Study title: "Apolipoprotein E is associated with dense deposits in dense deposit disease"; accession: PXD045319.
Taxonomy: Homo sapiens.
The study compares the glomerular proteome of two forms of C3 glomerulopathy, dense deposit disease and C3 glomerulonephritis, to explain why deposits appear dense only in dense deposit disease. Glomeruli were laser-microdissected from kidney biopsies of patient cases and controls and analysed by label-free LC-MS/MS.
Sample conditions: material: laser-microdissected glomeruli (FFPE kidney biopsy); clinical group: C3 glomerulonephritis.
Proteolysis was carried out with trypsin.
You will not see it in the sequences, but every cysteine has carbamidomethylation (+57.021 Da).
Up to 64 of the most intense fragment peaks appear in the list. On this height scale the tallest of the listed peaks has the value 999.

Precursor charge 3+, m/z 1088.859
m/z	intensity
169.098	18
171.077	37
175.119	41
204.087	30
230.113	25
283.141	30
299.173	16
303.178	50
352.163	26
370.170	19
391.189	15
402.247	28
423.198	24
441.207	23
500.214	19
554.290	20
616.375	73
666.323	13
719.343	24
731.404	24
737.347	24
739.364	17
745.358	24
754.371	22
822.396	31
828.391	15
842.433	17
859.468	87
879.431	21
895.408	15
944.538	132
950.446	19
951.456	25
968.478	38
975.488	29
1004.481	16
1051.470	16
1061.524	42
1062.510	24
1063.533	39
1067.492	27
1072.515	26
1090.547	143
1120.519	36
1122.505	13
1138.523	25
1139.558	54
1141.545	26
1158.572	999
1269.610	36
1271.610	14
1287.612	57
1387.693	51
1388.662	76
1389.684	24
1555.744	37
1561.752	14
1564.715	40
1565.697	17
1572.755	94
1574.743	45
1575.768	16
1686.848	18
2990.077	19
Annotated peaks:
mz,ion
169.098,int(AP)
175.119,y1
230.113,int(QT)
283.141,int(PAN)
299.173,int(LGQ)
303.178,y2
370.170,int(PANS)
402.247,y3
441.207,int(PANSA)
554.290,int(PANSAL)
616.375,y5
719.343,b7-H2O
731.404,y6
737.347,b7
842.433,y7-NH3
859.468,y7
879.431,y16²⁺
1061.524,y9
1067.492,b11
1090.547,y21-H2O²⁺
1120.519,b12-H2O
1138.523,b12
1141.545,y10-NH3
1158.572,y10
1269.610,y11-H2O
1287.612,y11
1388.662,y12
1555.744,y14-H2O
1686.848,y15
Match: ISNSATYSGSVAPANSALGQTQ(deam)PSDQDTLVQR
Conf.: fair
Also possible: ISNSATYSGSVAPAN(deam)SALGQTQPSDQDTLVQR (speculative); ISNSATYSGSVAPANSALGQTQPSDQDTLVQR at M+1 (speculative)
Organism: Homo sapiens
Measured neutral mass: 3263.555 Da